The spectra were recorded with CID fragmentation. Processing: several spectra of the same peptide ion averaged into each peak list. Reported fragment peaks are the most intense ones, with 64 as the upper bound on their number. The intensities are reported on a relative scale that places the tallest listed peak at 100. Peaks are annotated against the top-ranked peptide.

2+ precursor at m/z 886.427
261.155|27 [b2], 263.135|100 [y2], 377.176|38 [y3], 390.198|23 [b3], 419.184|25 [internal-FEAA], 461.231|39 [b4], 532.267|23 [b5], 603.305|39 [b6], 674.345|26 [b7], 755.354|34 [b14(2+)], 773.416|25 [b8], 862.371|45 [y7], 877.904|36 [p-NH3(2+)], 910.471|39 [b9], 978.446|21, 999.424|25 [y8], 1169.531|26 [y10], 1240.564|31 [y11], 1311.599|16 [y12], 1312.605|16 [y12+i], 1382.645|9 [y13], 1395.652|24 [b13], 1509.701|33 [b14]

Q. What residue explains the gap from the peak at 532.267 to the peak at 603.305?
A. For a gap of 71.038, the match is alanine (A), with residue mass 71.037.

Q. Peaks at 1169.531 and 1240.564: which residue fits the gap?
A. The interval measures 71.033 and matches alanine (A), residue mass 71.037.

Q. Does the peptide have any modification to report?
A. Nope.

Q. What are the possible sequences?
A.
#1 IFEAAAAVHPEMQNPF, probability 99%

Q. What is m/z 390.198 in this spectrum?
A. Ion: b3. m/z: 390.198. Corresponds to the first 3 residues (IFE), charge 1+.

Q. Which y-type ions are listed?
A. y2, y3, y7, y8, y10, y11, y12 and y13.

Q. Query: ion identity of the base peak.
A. The signal at m/z 263.135 is annotated y2: the last 2 residues (PF), charge 1+.

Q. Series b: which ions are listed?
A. b2, b3, b4, b5, b6, b7, b8, b9, b13 and b14.